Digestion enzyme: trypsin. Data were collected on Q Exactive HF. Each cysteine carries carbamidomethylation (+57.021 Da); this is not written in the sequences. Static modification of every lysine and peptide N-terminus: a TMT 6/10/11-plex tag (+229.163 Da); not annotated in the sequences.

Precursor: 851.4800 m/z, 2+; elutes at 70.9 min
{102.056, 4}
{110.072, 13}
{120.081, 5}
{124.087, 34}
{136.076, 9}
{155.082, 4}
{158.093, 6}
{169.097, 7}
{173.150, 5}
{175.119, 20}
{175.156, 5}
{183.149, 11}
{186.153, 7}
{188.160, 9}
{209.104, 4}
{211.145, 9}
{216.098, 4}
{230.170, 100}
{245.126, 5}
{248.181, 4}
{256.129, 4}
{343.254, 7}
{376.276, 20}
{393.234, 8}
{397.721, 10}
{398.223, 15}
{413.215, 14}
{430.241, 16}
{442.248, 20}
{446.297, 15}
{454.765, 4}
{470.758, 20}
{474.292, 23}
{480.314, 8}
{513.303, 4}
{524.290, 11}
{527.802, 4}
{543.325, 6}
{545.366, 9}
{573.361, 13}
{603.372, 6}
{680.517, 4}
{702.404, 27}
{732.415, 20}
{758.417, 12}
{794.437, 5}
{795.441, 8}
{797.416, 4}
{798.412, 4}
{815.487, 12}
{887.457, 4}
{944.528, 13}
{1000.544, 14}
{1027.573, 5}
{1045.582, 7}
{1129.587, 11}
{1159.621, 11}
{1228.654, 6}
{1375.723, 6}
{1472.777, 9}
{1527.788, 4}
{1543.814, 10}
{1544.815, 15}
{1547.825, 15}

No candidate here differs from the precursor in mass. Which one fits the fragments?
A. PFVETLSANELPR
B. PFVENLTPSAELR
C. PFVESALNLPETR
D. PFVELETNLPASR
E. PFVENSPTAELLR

D, sequence PFVELETNLPASR.

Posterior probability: 0.90
Peak assignments: {"Imm-E": 102.056, "Imm-F": 120.081, "y1-NH3+": 158.093, "y1+": 175.119, "tag ion": 230.170, "y2-NH3+": 245.126, "internal-PAS": 256.129, "y4-NH3+": 413.215, "y4+": 430.241, "a2+": 446.297, "b2+": 474.292, "y5+": 543.325, "a3+": 545.366, "b3+": 573.361, "b4+": 702.404, "y7+": 758.417, "b5+": 815.487, "y8+": 887.457, "b6+": 944.528, "y9+": 1000.544, "b7-H2O+": 1027.573, "b7+": 1045.582, "y10+": 1129.587, "b8+": 1159.621, "y11+": 1228.654, "y12+": 1375.723}